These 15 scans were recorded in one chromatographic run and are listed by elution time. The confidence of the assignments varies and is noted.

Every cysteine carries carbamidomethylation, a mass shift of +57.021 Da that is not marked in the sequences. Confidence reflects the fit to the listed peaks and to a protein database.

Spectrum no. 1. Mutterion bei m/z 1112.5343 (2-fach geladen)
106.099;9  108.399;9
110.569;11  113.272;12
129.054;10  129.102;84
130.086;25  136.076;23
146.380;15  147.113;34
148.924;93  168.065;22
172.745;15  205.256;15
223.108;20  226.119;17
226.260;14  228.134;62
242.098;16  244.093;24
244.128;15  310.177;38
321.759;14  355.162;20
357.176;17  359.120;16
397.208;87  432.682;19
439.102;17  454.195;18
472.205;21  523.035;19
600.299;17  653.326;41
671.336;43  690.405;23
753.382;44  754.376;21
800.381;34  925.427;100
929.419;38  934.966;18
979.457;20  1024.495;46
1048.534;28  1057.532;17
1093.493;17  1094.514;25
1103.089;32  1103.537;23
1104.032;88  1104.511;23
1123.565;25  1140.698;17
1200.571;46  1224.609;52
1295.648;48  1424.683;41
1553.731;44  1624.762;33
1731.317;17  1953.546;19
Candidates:
* LNEDKAEEATVVGDNE(me)VSYK: probable
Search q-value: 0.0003
Labelled peaks:
925.43: y8
1104.03: prec-NH3²⁺
397.21: y3
129.10: y1-H2O
228.13: b2
1224.61: y11
1295.65: y12
1200.57: b11
1024.50: y9
1553.73: y14
753.38: y6
671.34: b6
653.33: b6-H2O
1424.68: y13
929.42: b8
310.18: y2
147.11: y1
800.38: b7
1624.76: y15
1123.57: y10
130.09: y1-NH3
244.09: internal NE
136.08: Imm-Y
1103.54: prec-H2O²⁺
472.21: b4
454.20: b4-H2O
357.18: b3
600.30: b5
359.12: internal NED
244.13: internal DK

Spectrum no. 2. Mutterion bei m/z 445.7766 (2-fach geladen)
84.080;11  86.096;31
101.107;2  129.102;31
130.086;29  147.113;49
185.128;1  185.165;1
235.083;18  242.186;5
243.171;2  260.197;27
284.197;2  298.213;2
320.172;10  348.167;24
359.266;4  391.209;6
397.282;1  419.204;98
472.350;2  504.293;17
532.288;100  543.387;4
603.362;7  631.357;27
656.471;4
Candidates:
* HN(-nh3)LALVLK: favoured
Labelled peaks:
532.29: b5
419.20: b4
147.11: y1
86.10: Imm-L/I
129.10: y1-H2O
130.09: y1-NH3
631.36: b6
260.20: y2
348.17: b3
235.08: b2
504.29: a5
84.08: Imm-K-NH3
320.17: a3
603.36: a6
391.21: a4
242.19: y2-H2O
543.39: y5
359.27: y3
656.47: y6
298.21: internal LAL
284.20: internal ALV
243.17: y2-NH3
101.11: Imm-K
472.35: y4
397.28: internal LALV
185.13: internal LA

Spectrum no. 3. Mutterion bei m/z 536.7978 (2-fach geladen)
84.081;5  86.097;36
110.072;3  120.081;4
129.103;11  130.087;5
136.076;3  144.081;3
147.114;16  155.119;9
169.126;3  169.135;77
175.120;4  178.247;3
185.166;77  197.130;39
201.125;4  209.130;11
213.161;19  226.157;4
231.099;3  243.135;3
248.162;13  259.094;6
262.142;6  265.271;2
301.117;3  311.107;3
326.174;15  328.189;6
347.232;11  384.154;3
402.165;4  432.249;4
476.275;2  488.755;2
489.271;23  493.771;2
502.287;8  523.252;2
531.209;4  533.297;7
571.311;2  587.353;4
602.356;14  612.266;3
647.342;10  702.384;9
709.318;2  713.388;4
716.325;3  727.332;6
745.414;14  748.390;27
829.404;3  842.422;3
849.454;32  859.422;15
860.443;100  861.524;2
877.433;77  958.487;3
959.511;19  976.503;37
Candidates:
* LVDE(me)LGGLDK: probable
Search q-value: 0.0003
Labelled peaks:
860.44: y8
185.17: a2
86.10: Imm-L/I
489.27: y5
213.16: b2
959.51: y9
147.11: y1
745.41: y7
602.36: y6
129.10: y1-H2O
328.19: b3
259.09: internal DE(me)
262.14: y2
84.08: Imm-K-NH3
130.09: y1-NH3
432.25: y4
231.10: internal DE(me)-CO

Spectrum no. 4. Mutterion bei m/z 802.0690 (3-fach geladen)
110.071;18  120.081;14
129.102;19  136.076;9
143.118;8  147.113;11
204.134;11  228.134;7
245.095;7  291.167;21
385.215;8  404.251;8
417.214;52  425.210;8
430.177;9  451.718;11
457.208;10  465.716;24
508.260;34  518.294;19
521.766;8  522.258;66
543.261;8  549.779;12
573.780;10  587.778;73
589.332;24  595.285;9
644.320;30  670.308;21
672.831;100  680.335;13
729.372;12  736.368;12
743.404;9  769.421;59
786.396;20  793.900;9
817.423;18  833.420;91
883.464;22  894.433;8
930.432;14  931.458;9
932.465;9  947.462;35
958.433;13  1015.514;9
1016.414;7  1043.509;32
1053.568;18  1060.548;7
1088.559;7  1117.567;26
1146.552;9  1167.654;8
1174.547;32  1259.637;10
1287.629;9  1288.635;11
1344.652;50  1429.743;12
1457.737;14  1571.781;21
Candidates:
* FNN(deam)HRPYLMLGINPM(ox)ANLSGK: uncertain
* FN(deam)NHRPYLMLGINPM(ox)ANLSGK: uncertain
Labelled peaks for the first candidate:
672.83: b11²⁺
833.42: y8
587.78: b9²⁺
522.26: b8²⁺
769.42: y8-CH4SO
417.21: y8²⁺
1344.65: b11
947.46: y9
1174.55: b9
1043.51: b8
644.32: b10²⁺
1117.57: y11
465.72: b7²⁺
589.33: y6
883.46: y9-CH4SO
291.17: y3
1571.78: b13
670.31: b5
786.40: b13²⁺
518.29: y5
129.10: y1-H2O
1053.57: y11-CH4SO
110.07: Imm-H
1457.74: b12
120.08: Imm-F
930.43: b7
1429.74: a12
729.37: b12²⁺
736.37: y7
1288.64: b10 iso1
204.13: y2
147.11: y1
1259.64: a10
136.08: Imm-Y
1287.63: b10
430.18: internal NPM(ox)A
1015.51: a8
1146.55: a9
404.25: y4
543.26: internal PM(ox)ANL
385.22: y8-CH4SO²⁺
521.77: y10-H2O²⁺
1060.55: y10
228.13: internal IN
245.10: b2-NH3

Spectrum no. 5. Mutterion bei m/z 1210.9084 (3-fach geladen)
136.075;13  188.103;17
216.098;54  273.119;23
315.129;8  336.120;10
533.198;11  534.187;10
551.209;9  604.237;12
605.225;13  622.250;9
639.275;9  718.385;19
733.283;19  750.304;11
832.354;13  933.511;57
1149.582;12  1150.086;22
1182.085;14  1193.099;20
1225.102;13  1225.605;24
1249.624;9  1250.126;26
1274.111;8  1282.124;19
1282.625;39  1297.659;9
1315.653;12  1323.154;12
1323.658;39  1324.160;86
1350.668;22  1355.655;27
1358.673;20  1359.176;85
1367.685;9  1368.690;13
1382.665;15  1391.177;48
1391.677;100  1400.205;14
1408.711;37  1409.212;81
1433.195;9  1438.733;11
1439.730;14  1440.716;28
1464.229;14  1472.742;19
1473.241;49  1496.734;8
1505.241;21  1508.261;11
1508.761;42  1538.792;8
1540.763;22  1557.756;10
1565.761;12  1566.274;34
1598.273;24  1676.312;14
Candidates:
* NTGYDAQVAFNSGN(deam)SM(ox)YRVVAATFDSKASAVQSR as its M+1 isotope: favoured
* NTGYDAQVAFN(deam)SGNSM(ox)YRVVAATFDSKASAVQSR as its M+1 isotope: outside chance
Labelled peaks for the first candidate:
1391.68: y26²⁺ iso1
1324.16: y25-CH4SO²⁺ iso1
1359.18: y26-CH4SO²⁺
1409.21: y27-CH4SO²⁺ iso1
933.51: y9
216.10: b2
1391.18: y26²⁺
1282.63: y24²⁺ iso1
1323.66: y25-CH4SO²⁺
1408.71: y27-CH4SO²⁺
1440.72: y27²⁺
1355.66: y25²⁺
1250.13: y24-CH4SO²⁺
1225.61: y23²⁺ iso1
273.12: b3
1350.67: y13-NH3
1193.10: y23-CH4SO²⁺
733.28: b7-NH3
1282.12: y24²⁺
718.39: y7
188.10: a2
1382.67: y26-NH3²⁺
1439.73: y14 iso1
605.23: b6-NH3
136.08: Imm-Y
832.35: b8-NH3
1225.10: y23²⁺
1368.69: y13 iso1
604.24: b6-H2O
533.20: b5-H2O
1438.73: y14
750.30: b7
534.19: b5-NH3
336.12: internal GYD
622.25: b6
1367.69: y13
551.21: b5
315.13: internal DAQ

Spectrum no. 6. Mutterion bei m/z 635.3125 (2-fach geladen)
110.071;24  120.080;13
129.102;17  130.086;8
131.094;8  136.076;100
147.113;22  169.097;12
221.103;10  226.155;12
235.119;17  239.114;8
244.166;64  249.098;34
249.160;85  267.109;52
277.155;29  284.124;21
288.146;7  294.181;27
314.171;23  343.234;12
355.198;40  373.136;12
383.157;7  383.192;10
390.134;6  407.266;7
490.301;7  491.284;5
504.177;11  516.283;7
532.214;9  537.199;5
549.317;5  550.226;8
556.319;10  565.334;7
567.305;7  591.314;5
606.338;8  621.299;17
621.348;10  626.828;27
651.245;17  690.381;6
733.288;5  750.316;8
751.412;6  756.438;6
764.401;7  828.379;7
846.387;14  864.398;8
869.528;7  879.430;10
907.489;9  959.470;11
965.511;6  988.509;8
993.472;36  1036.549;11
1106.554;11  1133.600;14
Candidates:
* YLNDE(me)MFVPK: probable
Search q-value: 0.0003
Labelled peaks:
136.08: Imm-Y
249.16: a2
244.17: y2
993.47: y8
277.16: b2
147.11: y1
129.10: y1-H2O
120.08: Imm-F
226.16: y2-H2O
343.23: y3
373.14: internal NDE(me)
504.18: internal NDE(me)M
1106.55: y9
621.35: y5
879.43: y7
130.09: y1-NH3
764.40: y6
490.30: y4
390.13: internal DE(me)M
537.20: internal DE(me)MF

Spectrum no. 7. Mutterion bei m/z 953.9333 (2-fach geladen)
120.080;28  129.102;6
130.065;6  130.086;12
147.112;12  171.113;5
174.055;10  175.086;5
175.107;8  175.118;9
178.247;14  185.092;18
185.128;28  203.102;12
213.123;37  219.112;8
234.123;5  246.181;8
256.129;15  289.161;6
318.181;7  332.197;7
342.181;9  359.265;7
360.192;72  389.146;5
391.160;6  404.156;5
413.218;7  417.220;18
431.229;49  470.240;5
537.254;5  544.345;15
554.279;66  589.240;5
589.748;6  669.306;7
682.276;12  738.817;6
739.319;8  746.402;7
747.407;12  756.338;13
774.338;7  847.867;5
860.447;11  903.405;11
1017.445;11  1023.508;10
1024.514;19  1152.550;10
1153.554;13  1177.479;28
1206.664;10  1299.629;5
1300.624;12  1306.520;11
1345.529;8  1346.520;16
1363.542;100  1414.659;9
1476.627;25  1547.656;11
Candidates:
* (ac)-GLFAIGECNFSDHGANR: probable
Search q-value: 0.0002 | Protein match: succinate dehydrogenase (sdhA, A0A0S3UKA6) | Position in protein: 439-455
Labelled peaks:
1363.54: y12
360.19: b3
554.28: y5
431.23: b4
213.12: b2
185.13: a2
1177.48: y10
120.08: Imm-F
1476.63: y13
417.22: y4
1346.52: y12-NH3
756.34: y7
682.28: y12²⁺
903.41: y8
1547.66: b14
1306.52: y11
1017.45: y9
175.12: y1
342.18: b3-H2O
1345.53: y12-H2O
739.32: y13²⁺ iso1
219.11: internal FA
669.31: y6
332.20: a3
774.34: b14²⁺
413.22: b4-H2O
738.82: y13²⁺
289.16: y2
847.87: y15²⁺
171.11: internal IG
537.25: y5-NH3
589.24: y10²⁺

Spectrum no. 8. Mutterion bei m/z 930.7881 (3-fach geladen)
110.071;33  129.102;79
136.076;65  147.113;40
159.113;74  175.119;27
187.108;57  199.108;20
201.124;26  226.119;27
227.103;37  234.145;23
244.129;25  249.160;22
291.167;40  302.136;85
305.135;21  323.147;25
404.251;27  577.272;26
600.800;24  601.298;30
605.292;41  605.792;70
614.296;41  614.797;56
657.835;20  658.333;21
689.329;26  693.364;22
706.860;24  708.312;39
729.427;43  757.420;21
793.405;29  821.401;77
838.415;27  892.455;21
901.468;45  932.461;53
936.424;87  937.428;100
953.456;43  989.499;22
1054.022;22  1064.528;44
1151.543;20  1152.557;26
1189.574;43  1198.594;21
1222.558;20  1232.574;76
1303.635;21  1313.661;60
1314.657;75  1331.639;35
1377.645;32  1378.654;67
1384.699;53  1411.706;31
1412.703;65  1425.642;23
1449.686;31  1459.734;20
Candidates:
* RYQEMIDKYIAPEMQAAM(ox)QAIGSK as its M+2 isotope: secure
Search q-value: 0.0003
Labelled peaks:
937.43: b7 iso1
936.42: b7
129.10: y1-H2O
821.40: b6
1314.66: y13-CH4SO iso1
605.79: b9-H2O²⁺ iso1
1378.65: y13 iso1
136.08: Imm-Y
1412.70: b11 iso1
1313.66: y13-CH4SO
614.80: b9²⁺ iso1
1064.53: b8
614.30: b9²⁺
605.29: b9-H2O²⁺
291.17: y3
147.11: y1
708.31: b5
1377.65: y13
1411.71: b11
793.41: a6
404.25: y4
689.33: y13²⁺
577.27: b4
234.15: y2
892.46: y9
757.42: y8-CH4SO

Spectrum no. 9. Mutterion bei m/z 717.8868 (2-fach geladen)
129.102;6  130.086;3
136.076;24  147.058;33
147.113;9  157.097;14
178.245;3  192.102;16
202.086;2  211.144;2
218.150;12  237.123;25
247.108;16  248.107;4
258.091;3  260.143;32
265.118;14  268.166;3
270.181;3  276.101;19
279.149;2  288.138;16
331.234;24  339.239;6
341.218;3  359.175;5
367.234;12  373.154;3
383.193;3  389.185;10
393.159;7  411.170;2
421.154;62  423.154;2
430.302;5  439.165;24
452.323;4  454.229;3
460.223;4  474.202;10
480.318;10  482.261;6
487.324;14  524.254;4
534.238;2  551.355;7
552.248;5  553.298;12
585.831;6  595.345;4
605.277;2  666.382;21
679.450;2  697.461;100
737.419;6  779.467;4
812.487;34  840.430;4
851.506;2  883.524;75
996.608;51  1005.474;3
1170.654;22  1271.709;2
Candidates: unassigned

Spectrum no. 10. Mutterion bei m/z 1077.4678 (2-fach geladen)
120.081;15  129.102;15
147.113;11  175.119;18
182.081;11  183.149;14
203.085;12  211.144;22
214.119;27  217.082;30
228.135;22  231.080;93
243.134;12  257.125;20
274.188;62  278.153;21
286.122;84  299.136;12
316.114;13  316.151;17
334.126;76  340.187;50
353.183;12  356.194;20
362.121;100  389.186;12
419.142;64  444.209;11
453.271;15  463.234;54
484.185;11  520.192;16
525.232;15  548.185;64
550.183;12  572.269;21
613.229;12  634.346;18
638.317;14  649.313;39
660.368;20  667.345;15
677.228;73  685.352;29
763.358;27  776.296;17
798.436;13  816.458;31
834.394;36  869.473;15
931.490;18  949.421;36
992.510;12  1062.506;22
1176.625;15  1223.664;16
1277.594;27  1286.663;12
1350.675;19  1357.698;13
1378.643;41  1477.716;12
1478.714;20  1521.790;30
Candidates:
* (+26)-M(ox)GMGEEVTSQIDANWGQMK: probable
* (+26)-MGM(ox)GEEVTSQIDANWGQMK: outside chance
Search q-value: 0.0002
Labelled peaks for the first candidate:
362.12: b3
231.08: b2
334.13: a3
677.23: b6
548.19: b5
419.14: b4
463.23: y4
1378.64: y12
649.31: y5
834.39: y7
949.42: y8
763.36: y6
1277.59: y11
1062.51: y9
278.15: y2
1478.71: y13 iso1
776.30: b7
520.19: a5
129.10: y1-H2O
316.11: internal GEE
203.09: a2
613.23: b6-CH4SO
389.19: y3-NH3
1477.72: y13
147.11: y1
444.21: internal SQID
484.19: b5-CH4SO

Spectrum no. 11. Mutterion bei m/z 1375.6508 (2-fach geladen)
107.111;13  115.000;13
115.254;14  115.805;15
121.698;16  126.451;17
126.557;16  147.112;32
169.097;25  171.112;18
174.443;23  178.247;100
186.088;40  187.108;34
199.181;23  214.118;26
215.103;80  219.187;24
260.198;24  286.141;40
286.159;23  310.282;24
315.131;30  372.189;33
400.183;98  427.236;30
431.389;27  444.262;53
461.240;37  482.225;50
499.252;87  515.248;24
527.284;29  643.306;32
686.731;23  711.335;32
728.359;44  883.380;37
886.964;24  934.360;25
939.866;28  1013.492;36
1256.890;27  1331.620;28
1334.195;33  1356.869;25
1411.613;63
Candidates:
* DVANVSGEQIVN(deam)IGSQDM(ox)NDTVWLK as its M+1 isotope: uncertain
* DVANVSGEQIVNIGSQDM(ox)N(deam)DTVWLK as its M+1 isotope: outside chance
* DVANVSGEQIVNIGSQ(deam)DM(ox)NDTVWLK as its M+1 isotope: outside chance
Labelled peaks for the first candidate:
400.18: b4
499.25: b5
215.10: b2
482.23: b5-NH3
286.14: b3
883.38: b9-NH3
1013.49: b10
187.11: a2
372.19: a4
643.31: b7
147.11: y1
315.13: internal GEQ
260.20: y2

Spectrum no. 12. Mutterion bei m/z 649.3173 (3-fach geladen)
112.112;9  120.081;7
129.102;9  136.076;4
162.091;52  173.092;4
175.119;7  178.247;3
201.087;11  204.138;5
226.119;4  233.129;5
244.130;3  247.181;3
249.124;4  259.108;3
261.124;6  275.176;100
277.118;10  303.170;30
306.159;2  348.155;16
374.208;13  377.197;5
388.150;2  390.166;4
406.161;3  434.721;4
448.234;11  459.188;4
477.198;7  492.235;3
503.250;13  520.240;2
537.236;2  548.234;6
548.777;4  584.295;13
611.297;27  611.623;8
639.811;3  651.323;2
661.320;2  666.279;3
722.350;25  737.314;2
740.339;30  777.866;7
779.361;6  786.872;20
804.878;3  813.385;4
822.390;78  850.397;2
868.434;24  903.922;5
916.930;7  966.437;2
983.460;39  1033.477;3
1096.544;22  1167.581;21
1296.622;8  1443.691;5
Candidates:
* (+26)-IYAEFEALDKEYAAMR: probable
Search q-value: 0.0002
Labelled peaks:
275.18: a2
822.39: y14²⁺
983.46: y8
740.34: y6
303.17: b2
611.30: y5
722.35: y12²⁺
868.43: y7
1096.54: y9
1167.58: y10
786.87: y13²⁺
348.16: internal AEF
584.30: y10²⁺
503.25: b4
374.21: b3
448.23: y4
201.09: internal AE
277.12: internal EF
112.11: a1
1296.62: y11
777.87: y13-H2O²⁺
477.20: internal AEFE
175.12: y1
120.08: Imm-F
779.36: b6
903.92: y15²⁺
377.20: y3
1443.69: y12
434.72: y7²⁺
813.39: y14-H2O²⁺
548.78: y9²⁺
249.12: internal EF-CO
173.09: internal AE-CO
136.08: Imm-Y
492.24: y8²⁺
244.13: internal DK
639.81: y11-H2O²⁺
406.16: internal EFE
259.11: internal EF-H2O
388.15: internal EFE-H2O
850.40: b7
966.44: y8-NH3
306.16: y2

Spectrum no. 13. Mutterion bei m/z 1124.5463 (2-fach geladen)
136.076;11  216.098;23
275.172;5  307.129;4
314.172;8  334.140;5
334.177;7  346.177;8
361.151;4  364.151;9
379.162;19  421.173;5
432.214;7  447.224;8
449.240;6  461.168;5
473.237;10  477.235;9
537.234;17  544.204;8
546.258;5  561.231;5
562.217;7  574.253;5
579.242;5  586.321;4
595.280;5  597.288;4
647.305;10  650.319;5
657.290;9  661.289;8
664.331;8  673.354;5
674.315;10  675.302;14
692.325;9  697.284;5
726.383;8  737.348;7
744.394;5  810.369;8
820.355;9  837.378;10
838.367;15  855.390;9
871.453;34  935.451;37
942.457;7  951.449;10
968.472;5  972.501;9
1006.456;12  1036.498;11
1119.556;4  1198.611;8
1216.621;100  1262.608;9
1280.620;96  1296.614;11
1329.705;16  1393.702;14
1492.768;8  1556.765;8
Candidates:
* TNYE(me)GLYIPFTPTSIM(ox)DGAK: probable
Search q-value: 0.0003
Labelled peaks:
1216.62: y12-CH4SO
1280.62: y12
935.45: y9
871.45: y9-CH4SO
216.10: b2
379.16: b3
537.23: y5
1329.71: y13-CH4SO
838.37: b7-NH3
1393.70: y13
675.30: b6-NH3
1036.50: y10
136.08: Imm-Y
1296.61: b11-NH3
473.24: y5-CH4SO
951.45: b8-NH3
837.38: b7-H2O
674.32: b6-H2O
972.50: y10-CH4SO
1262.61: y12-H2O
364.15: internal YE(me)G
692.33: b6
477.24: internal YE(me)GL
855.39: b7
661.29: internal PTSIM(ox)D
346.18: internal PFT
1556.77: y14
1492.77: y14-CH4SO
314.17: internal E(me)GL
447.22: internal FTPT
664.33: a6
334.18: internal GLY
737.35: y7
562.22: b5-NH3
650.32: y6
673.35: y7-CH4SO
546.26: internal PTSIM(ox)
275.17: y3
421.17: internal NYE(me)
579.24: b5
968.47: b8
561.23: b5-H2O
307.13: internal YE(me)
586.32: y6-CH4SO
361.15: b3-H2O

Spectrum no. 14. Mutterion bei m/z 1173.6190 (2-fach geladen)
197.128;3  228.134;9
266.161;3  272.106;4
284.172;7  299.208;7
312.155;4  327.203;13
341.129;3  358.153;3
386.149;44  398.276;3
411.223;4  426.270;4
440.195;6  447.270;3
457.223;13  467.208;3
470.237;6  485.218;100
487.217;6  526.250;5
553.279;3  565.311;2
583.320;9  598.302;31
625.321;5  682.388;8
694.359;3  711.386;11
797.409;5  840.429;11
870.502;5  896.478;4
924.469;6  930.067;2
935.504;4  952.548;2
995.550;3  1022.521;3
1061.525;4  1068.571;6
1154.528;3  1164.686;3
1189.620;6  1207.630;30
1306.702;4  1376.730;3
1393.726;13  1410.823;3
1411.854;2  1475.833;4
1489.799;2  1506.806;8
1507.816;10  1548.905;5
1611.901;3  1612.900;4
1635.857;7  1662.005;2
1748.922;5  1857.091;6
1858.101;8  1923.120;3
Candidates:
* (+26)-GGMNVILEISVPDVVDVLADHK: probable
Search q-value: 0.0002
Labelled peaks:
485.22: b5
386.15: b4
598.30: b6
1207.63: y11
457.22: a5
1393.73: y13
327.20: internal NVI
840.43: b8
711.39: b7
1507.82: y14 iso1
583.32: y5
682.39: y6
1506.81: y14
284.17: y2
1635.86: y15
1189.62: y11-H2O
470.24: y4
797.41: y7
625.32: internal PDVVDV
526.25: internal PDVVD
272.11: b3
1306.70: y12
935.50: b9-H2O
312.16: internal VPD
411.22: internal VPDV
896.48: y8
197.13: internal VP
358.15: a4
266.16: y2-H2O
467.21: b5-H2O
694.36: b7-NH3
995.55: y9
565.31: y5-H2O
1489.80: y14-NH3

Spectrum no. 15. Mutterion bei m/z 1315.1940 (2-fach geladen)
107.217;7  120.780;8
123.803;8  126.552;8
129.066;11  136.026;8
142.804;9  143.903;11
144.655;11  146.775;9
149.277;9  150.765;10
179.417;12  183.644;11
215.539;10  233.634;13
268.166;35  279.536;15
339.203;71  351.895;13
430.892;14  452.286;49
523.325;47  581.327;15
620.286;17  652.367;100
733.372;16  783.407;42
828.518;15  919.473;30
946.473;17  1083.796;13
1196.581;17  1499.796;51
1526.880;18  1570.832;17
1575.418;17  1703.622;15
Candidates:
* (+26)-AGIAIAEMYLAPLALADSVLTENEK: probable
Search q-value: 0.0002 | Protein match: Cell division protein FtsA (ftsA, A0A2M8TW97) | Position in protein: 173-197
Labelled peaks:
652.37: b7
339.20: b4
1499.80: y14
452.29: b5
523.33: b6
783.41: b8
268.17: b3
919.47: y8
620.29: y5
1570.83: y15
946.47: b9
733.37: y6
581.33: internal PLALAD

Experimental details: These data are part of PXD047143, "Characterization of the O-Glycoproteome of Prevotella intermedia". This sample is of Prevotella intermedia ATCC 25611 = DSM 20706 origin. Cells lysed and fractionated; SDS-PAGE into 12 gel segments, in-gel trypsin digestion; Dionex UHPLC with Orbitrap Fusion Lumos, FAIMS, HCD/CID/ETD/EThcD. Experimental condition: strain: ATCC 25611. The proteins were cleaved with trypsin. Instrument: Orbitrap Fusion Lumos.